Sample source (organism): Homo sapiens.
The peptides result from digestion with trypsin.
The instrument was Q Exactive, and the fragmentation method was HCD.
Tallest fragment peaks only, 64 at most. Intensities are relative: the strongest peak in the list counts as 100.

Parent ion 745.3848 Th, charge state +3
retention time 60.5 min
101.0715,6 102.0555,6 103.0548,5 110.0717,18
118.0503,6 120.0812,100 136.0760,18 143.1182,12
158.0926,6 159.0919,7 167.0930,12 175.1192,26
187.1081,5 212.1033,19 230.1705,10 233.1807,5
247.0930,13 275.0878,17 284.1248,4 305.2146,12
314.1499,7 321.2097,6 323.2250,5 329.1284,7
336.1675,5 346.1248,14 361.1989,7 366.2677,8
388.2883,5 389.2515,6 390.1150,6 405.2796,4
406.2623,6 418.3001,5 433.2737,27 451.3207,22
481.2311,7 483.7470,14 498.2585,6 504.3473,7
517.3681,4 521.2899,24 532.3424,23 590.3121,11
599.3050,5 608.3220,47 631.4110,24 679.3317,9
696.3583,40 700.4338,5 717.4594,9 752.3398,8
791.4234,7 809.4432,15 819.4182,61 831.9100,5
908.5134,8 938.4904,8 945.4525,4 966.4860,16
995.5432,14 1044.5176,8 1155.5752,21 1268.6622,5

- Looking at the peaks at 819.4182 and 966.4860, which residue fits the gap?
  The gap is 147.0678, which matches phenylalanine (F), residue mass 147.0684.

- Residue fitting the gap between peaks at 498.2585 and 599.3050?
  gap=101.0465; residue=threonine (T); residue mass=101.0477

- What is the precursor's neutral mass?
  It comes to 2233.133 Da, via (m/z − 1.00728) × 3.

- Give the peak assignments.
  175.1192 -> y1+ +R, 361.1989 -> y2+ +W, 498.2585 -> y3+ +H, 599.3050 -> y4+ +T, 696.3583 -> y5+ +P, 809.4432 -> y6+ +L, 908.5134 -> y7+ +V, 995.5432 -> y8+ +S, 1155.5752 -> y9+ +C(cam), 1268.6622 -> y10+ +L, 406.2623 -> b1+ +(tmtpro)-T, 521.2899 -> b2+ +D, 608.3220 -> b3+ +S, 819.4182 -> b5+ +PN, 966.4860 -> b6+ +F, 158.0926 -> y1-NH3+, 481.2311 -> y3-NH3+, 679.3317 -> y5-NH3+, 590.3121 -> b3-H2O+, 791.4234 -> a5+, 938.4904 -> a6+, 187.1081 -> internal SV, 212.1033 -> internal PN, 336.1675 -> internal PTH, 110.0717 -> immonium H, 120.0812 -> immonium F, 159.0919 -> immonium W, 305.2146 -> tag ion

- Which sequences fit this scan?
  * (tmtpro)-TDSPNFLC(cam)SVLPTHWR 99%

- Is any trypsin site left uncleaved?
  None were missed.